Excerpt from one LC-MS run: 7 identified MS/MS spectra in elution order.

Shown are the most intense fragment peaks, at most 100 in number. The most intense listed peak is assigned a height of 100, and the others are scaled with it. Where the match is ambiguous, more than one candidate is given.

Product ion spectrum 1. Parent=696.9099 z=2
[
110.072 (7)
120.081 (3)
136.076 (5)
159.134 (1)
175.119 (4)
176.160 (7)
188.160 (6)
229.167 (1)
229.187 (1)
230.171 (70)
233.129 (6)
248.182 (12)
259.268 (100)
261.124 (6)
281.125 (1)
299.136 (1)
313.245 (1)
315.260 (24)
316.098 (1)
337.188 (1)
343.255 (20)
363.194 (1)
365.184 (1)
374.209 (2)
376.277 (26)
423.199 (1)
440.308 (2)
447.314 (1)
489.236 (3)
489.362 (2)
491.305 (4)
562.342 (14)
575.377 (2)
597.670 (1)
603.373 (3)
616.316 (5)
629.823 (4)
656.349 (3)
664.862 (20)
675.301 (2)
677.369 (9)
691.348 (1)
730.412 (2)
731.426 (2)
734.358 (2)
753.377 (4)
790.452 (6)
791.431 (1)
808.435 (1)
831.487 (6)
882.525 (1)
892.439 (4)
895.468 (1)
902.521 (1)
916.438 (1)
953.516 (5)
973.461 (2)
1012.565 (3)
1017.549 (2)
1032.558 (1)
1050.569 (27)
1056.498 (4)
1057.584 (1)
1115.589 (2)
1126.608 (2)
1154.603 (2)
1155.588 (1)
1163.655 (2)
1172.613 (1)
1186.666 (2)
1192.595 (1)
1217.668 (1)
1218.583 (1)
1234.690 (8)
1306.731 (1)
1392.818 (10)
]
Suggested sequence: (tmt)-LPYLDADK(tmt)
Match probability: 99%
Other candidates: nothing close
Fragment assignments: 136.076 imm Y, 230.171 cleaved tag, 315.260 a1, 343.255 b1, 374.209 internal PYL, 376.277 y1, 440.308 b2, 489.236 internal PYLD, 491.305 y2, 562.342 y3, 575.377 a3, 603.373 b3, 675.301 internal PYLDAD, 677.369 y4, 790.452 y5, 831.487 b5, 902.521 b6, 953.516 y6, 1017.549 b7, 1032.558 y7-H2O, 1050.569 y7, 1392.818 parent

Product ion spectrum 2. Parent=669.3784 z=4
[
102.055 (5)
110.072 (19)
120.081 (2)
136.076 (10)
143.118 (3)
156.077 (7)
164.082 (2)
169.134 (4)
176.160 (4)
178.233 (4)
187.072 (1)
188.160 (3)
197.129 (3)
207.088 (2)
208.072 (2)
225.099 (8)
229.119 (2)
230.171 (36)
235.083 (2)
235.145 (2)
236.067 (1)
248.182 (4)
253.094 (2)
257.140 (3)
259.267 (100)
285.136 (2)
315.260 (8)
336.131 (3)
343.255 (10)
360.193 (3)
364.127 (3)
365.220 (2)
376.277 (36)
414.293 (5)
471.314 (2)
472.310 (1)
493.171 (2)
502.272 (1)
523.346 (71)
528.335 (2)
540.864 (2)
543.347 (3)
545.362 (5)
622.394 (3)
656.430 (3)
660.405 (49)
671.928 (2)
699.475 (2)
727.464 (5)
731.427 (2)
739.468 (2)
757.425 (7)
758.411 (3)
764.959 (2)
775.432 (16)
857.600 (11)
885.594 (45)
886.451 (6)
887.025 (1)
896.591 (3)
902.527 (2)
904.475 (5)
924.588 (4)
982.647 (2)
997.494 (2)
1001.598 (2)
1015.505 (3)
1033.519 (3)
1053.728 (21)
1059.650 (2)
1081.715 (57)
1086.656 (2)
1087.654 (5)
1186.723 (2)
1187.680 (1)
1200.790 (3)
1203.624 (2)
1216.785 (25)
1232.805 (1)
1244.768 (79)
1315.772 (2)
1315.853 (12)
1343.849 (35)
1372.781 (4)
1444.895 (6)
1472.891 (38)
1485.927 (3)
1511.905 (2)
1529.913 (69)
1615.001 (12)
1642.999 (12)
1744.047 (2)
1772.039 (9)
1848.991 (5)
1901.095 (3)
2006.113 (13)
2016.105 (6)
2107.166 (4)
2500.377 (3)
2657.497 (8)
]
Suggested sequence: (tmt)-LAGGK(tmt)PVYVEGLEENHFK(tmt)
Match probability: 90%
Other candidates: nothing close
Fragment assignments: 102.055 imm E, 110.072 imm H, 120.081 imm F, 136.076 imm Y, 169.134 internal PV-CO, 187.072 internal EG, 197.129 internal PV, 229.119 internal VE, 230.171 cleaved tag, 257.140 internal HF-CO, 285.136 internal HF, 315.260 a1, 343.255 b1, 360.193 internal PVY, 376.277 y1, 414.293 b2, 471.314 b3, 472.310 internal GGK(tmt), 523.346 y2, 528.335 b4, 543.347 internal AGGK(tmt), 660.405 y3, 757.425 y4-NH3, 857.600 a5, 885.594 b5, 982.647 b6, 1015.505 y6-NH3, 1053.728 a7, 1081.715 b7, 1315.853 a9, 1343.849 b9, 1444.895 a10, 1472.891 b10, 1511.905 b11-H2O, 1529.913 b11, 1615.001 a12, 1642.999 b12, 1744.047 a13, 1772.039 b13, 1901.095 b14

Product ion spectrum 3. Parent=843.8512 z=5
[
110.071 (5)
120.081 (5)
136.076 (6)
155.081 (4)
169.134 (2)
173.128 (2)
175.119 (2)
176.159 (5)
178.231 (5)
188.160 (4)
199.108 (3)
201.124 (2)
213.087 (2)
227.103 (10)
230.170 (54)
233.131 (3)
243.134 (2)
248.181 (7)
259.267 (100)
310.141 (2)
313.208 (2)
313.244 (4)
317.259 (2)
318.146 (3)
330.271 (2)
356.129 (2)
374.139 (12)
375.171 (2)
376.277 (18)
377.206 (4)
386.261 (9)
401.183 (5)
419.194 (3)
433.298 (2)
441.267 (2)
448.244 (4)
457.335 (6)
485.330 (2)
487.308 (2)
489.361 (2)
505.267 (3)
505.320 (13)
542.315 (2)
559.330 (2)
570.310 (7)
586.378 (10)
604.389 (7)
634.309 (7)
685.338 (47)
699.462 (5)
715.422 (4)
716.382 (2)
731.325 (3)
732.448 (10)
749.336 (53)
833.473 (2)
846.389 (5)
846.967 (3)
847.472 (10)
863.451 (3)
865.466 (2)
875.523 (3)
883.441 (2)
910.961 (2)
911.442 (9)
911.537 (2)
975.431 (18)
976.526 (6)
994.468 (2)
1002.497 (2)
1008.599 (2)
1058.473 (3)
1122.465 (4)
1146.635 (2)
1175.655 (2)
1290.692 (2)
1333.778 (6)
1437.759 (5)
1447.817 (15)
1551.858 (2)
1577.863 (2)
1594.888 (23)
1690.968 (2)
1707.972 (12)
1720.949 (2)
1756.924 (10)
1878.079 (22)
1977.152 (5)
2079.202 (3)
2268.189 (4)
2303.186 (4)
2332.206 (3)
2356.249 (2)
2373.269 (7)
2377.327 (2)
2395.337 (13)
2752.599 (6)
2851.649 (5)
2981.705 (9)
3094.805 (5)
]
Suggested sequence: (tmt)-M(ox)AGEDPEM(ox)IEVK(tmt)PGYTVGLLFNK(tmt)EDQVEK(tmt)
Match probability: 99%
Other candidates: nothing close
Fragment assignments: 120.081 imm F, 136.076 imm Y, 155.081 internal PG, 173.128 internal TV-CO, 199.108 internal PE-CO, 201.124 internal TV, 213.087 internal DP, 227.103 internal PE, 230.170 cleaved tag, 243.134 internal IE, 318.146 internal PGY, 356.129 internal PEM(ox)-H2O, 374.139 internal PEM(ox), 376.277 y1, 377.206 b1, 419.194 internal PGYT, 441.267 b3-CH4SO, 448.244 b2, 457.335 internal VK(tmt), 487.308 y2-H2O, 505.267 b3, 505.320 y2, 570.310 b4-CH4SO, 586.378 y3-H2O, 604.389 y3, 634.309 b4, 685.338 b5-CH4SO, 699.462 internal IEVK(tmt), 715.422 y4-NH3, 716.382 internal NK(tmt)ED, 731.325 b5-H2O, 732.448 y4, 749.336 b5, 846.389 b6, 847.472 y5, 910.961 b12++, 975.431 b7, 976.526 y6, 1058.473 b8-CH4SO, 1122.465 b8, 1333.778 y7, 1447.817 y8, 1577.863 y9-NH3, 1594.888 y9, 1707.972 y10, 1756.924 b12-CH4SO, 1878.079 y12, 1977.152 y13, 2377.327 y17-H2O, 2395.337 y17, 2752.599 y18, 2851.649 y19

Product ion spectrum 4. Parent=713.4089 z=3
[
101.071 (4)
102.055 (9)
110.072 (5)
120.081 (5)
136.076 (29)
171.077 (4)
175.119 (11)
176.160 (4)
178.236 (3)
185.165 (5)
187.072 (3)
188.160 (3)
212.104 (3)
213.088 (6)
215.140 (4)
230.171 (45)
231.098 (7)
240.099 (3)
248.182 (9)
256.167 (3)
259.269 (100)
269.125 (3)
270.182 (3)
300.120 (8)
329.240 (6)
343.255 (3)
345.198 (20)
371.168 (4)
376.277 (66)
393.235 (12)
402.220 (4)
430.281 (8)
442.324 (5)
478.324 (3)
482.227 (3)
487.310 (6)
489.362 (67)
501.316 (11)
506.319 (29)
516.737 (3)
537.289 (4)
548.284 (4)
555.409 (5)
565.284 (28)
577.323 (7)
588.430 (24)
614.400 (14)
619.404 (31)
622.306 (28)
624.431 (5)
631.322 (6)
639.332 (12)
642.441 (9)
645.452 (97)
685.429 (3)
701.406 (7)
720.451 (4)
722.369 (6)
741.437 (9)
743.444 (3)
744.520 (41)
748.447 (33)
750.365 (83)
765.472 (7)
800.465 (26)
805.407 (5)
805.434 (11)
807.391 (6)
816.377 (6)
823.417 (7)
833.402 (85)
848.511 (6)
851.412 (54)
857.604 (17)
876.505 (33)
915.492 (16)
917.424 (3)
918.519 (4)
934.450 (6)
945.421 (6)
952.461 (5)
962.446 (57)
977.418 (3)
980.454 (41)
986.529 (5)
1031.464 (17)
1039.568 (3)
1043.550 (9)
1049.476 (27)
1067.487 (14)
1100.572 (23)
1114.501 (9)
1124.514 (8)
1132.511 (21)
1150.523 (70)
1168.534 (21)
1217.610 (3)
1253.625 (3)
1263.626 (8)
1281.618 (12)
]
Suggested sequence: (tmt)-DGYGQTESTLLVGVLK(tmt)
Match probability: 99%
Other candidates: nothing close
Fragment assignments: 101.071 imm Q, 102.055 imm E, 136.076 imm Y, 213.088 internal TE-H2O, 215.140 internal TL, 230.171 cleaved tag, 231.098 internal TE, 256.167 internal VGV, 270.182 internal LVG, 345.198 b1, 376.277 y1, 402.220 b2, 489.362 y2, 537.289 a3, 565.284 b3, 588.430 y3, 622.306 b4, 645.452 y4, 722.369 a5, 744.520 y5, 750.365 b5, 823.417 a6, 833.402 b6-H2O, 851.412 b6, 857.604 y6, 952.461 a7, 962.446 b7-H2O, 980.454 b7, 1049.476 b8-H2O, 1067.487 b8, 1150.523 b9-H2O, 1168.534 b9, 1253.625 a10, 1281.618 b10
Probably mixed in: (tmt)-YLIEQYGGADGELAAALR, charge 3, m/z 713.71; its peaks: 175.119 y1, 430.281 y4, 501.316 y5, 506.319 b2, 614.400 y6, 619.404 b3, 743.444 y7, 748.447 b4, 800.465 y8, 876.505 b5, 915.492 y9, 986.529 y10, 1039.568 b6, 1043.550 y11, 1100.572 y12

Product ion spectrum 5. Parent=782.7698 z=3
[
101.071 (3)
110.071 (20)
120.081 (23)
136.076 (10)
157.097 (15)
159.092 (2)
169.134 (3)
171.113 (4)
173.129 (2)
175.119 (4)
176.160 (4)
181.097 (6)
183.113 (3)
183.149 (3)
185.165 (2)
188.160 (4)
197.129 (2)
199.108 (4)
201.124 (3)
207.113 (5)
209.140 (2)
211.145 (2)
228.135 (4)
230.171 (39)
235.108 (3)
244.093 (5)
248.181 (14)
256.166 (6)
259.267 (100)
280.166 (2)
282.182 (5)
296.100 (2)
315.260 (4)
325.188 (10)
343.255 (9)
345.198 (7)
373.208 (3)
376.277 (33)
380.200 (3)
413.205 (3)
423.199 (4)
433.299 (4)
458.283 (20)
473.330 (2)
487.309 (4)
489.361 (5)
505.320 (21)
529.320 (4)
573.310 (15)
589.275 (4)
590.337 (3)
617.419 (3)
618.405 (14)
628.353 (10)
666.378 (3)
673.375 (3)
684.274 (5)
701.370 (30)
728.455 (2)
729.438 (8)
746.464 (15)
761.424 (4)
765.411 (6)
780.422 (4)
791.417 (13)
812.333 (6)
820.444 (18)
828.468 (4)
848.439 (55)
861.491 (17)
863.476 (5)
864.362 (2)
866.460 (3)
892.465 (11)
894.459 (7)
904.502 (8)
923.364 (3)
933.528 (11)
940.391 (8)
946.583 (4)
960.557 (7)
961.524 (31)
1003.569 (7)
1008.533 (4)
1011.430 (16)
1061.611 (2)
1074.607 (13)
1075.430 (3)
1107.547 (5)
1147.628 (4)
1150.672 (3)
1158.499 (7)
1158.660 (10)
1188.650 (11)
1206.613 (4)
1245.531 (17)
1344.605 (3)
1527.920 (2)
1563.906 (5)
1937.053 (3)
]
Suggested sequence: (tmt)-IDDQFIINPTVDQLEK(tmt)
Match probability: 99%
Other candidates: nothing close
Fragment assignments: 101.071 imm Q, 120.081 imm F, 230.171 cleaved tag, 315.260 a1, 325.188 internal INP, 343.255 b1, 376.277 y1, 413.205 internal PTVD, 458.283 b2, 487.309 y2-H2O, 505.320 y2, 573.310 b3, 618.405 y3, 673.375 a4, 701.370 b4, 728.455 y4-H2O, 729.438 y4-NH3, 746.464 y4, 820.444 a5, 848.439 b5, 861.491 y5, 933.528 a6, 960.557 y6, 961.524 b6, 1061.611 y7, 1074.607 b7, 1158.660 y8, 1188.650 b8

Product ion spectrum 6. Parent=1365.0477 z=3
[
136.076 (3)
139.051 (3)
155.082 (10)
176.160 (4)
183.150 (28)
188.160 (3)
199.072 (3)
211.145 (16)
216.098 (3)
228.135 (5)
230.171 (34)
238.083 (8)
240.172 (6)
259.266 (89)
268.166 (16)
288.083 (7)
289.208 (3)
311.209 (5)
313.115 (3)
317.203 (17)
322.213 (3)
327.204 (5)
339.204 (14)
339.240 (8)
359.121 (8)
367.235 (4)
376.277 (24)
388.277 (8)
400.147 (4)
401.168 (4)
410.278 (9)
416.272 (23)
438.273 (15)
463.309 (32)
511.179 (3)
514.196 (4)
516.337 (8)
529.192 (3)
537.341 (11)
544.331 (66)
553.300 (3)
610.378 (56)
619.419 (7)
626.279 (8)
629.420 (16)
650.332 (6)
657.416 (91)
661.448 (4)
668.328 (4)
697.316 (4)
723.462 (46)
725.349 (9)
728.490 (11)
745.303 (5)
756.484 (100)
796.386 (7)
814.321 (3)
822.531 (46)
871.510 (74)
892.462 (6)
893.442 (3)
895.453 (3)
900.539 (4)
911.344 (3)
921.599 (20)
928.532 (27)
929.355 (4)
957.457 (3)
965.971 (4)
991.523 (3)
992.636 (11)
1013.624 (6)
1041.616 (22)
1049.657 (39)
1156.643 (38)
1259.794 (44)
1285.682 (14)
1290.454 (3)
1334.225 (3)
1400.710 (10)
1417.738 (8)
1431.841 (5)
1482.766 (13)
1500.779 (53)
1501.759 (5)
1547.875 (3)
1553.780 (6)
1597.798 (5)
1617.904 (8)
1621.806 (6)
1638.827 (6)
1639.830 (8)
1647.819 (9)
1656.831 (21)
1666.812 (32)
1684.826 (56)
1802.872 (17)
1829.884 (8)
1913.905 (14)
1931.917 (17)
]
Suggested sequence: (tmt)-SVQLVNGIDEDM(ox)NSYTVGPIVANGDPIGAVVIFSK(tmt)
Match probability: 90%
Other candidates: nothing close
Fragment assignments: 136.076 imm Y, 155.082 internal GP, 183.150 internal PI-CO, 211.145 internal PI, 228.135 internal VQ, 230.171 cleaved tag, 268.166 internal GPI, 289.208 a1, 317.203 b1, 327.204 internal LVN, 339.204 internal PIGA, 367.235 internal VGPI, 376.277 y1, 388.277 a2, 416.272 b2, 438.273 internal PIGAV, 463.309 y2, 516.337 a3, 537.341 internal PIGAVV, 544.331 b3, 610.378 y3, 629.420 a4, 657.416 b4, 723.462 y4, 728.490 a5, 756.484 b5, 822.531 y5, 921.599 y6, 992.636 y7, 1041.616 y19++, 1049.657 y8, 1259.794 y10, 1431.841 y12, 1482.766 b12-CH4SO

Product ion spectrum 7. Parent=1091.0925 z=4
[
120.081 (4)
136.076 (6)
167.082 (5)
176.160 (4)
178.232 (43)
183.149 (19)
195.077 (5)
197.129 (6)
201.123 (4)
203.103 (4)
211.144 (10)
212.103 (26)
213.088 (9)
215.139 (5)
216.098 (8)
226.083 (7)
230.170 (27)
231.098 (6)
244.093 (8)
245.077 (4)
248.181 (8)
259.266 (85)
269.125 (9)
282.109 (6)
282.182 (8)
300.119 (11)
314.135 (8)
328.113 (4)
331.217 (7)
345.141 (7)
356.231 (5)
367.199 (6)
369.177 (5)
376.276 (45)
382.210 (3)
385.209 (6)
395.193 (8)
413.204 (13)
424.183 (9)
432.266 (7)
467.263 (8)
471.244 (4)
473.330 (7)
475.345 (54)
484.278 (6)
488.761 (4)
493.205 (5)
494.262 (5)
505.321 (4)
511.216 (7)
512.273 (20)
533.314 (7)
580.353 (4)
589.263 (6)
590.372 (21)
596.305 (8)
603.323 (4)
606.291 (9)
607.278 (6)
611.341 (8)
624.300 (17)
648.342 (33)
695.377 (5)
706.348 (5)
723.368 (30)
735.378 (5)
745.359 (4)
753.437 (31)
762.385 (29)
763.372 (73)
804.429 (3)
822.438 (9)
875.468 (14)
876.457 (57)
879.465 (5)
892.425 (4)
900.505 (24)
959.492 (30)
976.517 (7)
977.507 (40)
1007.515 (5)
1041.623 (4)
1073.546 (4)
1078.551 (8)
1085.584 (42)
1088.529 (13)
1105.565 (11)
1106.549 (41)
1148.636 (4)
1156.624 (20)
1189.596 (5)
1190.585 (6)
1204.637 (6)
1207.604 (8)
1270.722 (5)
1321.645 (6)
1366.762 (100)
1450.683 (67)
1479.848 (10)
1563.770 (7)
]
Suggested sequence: (tmt)-TTTNDITETNEIPNPDSLVVGQTIVIPIAGQFYDVK(tmt)
Match probability: 90%
Other candidates: nothing close
Fragment assignments: 120.081 imm F, 136.076 imm Y, 230.170 cleaved tag, 282.109 internal PDS-H2O, 282.182 internal PIA, 300.119 internal PDS, 331.217 b1, 345.141 internal ETN, 376.276 y1, 413.204 internal PDSL, 424.183 internal PNPD, 432.266 b2, 467.263 internal PIAGQ, 475.345 y2, 505.321 a3, 511.216 internal PNPDS, 512.273 internal PDSLV, 533.314 b3, 590.372 y3, 611.341 internal PDSLVV, 624.300 internal PNPDSL, 745.359 b5-NH3, 753.437 y4, 762.385 b5, 875.468 b6, 900.505 y5, 959.492 b7-NH3, 976.517 b7, 1085.584 y7, 1088.529 b8-NH3, 1105.565 b8, 1156.624 y8, 1366.762 y10, 1479.848 y11

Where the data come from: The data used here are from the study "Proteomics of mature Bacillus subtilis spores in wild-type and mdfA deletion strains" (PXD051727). Taxon: Bacillus subtilis PY79. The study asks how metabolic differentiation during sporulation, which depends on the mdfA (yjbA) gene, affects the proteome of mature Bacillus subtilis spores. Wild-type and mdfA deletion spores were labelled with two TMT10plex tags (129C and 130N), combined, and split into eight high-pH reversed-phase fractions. Proteolysis: trypsin. Measurements were performed with Orbitrap Fusion as the instrument.